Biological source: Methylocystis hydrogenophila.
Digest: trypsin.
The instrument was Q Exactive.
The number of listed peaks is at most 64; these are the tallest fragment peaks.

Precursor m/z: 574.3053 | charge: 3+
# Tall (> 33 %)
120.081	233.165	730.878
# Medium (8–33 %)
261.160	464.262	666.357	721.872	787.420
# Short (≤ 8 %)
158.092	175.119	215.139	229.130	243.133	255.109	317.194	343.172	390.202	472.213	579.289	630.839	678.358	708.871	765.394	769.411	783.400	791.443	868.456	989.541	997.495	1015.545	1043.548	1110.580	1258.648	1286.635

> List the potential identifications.
FLEADRPTLVDFAAR
Est. probability: 99%

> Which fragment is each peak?
730.878 y13^2 | 120.081 Imm-F | 233.165 a2 | 666.357 y12^2 | 787.420 y14^2 | 464.262 y4 | 721.872 y13-H2O^2 | 261.160 b2 | 989.541 y9 | 579.289 y5 | 175.119 y1 | 630.839 y11^2 | 678.358 y6 | 472.213 EADR internal | 243.133 LE internal | 1043.548 b9 | 215.139 TL internal | 229.130 y2-NH3 | 158.092 y1-NH3 | 791.443 y7 | 317.194 y3 | 390.202 b3 | 343.172 ADR internal

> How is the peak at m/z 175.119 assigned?
The peak at m/z 175.119 belongs to y1, i.e. the last residue (R), charge 1+.

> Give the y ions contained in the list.
y1, y3, y4, y5, y6, y7, y9, y11, y12, y13 and y14.

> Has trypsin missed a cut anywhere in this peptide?
No site was missed.